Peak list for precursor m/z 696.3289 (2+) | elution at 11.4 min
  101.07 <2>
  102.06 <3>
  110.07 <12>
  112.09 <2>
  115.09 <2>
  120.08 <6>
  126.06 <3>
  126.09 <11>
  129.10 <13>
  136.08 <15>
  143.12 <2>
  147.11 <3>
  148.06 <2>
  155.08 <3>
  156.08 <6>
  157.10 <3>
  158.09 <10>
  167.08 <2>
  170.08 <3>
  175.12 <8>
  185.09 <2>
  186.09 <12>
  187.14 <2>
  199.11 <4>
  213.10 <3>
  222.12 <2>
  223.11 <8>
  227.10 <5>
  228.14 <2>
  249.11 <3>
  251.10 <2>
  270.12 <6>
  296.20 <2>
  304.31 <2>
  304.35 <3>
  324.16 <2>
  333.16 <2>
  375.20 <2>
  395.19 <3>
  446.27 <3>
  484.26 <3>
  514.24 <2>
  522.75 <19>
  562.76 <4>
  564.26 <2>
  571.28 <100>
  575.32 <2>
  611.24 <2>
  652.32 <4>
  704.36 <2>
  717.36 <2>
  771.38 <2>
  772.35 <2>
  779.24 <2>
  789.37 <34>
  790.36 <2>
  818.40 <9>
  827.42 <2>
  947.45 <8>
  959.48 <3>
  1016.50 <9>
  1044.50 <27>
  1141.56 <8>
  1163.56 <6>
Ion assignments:
175.12: y1
446.27: y4
575.32: y5
704.36: y6
818.40: y7
947.45: y8
1044.50: y9
522.75: y9++
1141.56: y10
571.28: y10++
251.10: b2
158.09: y1-NH3
514.24: y9-NH3++
562.76: y10-NH3++
223.11: a2
157.10: internal-SP-CO
167.08: internal-SP-H2O
185.09: internal-SP
199.11: internal-PE-CO
227.10: internal-PE
324.16: internal-PPE
102.06: immonium E
112.09: immonium R-NH3
136.08: immonium Y
Call: YSPPENEEIASR
Confidence in the match: confident
Next best: none
Calculated mass: 1390.6365 Da
Precursor mass error: +4.9 ppm
Precursor neutral mass: 1390.643 Da

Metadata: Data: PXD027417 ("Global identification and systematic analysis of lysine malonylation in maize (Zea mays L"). This one is from Zea mays. Sample conditions: strain: Qingnong-11; material: young leaves; time: four-leaf stage; setting: greenhouse, 25 °C; extract: anti-malonyllysine antibody enrichment of tryptic peptides. The peptides come from proteins digested with trypsin. Instrument used: Q Exactive Plus. Fragmentation used: HCD.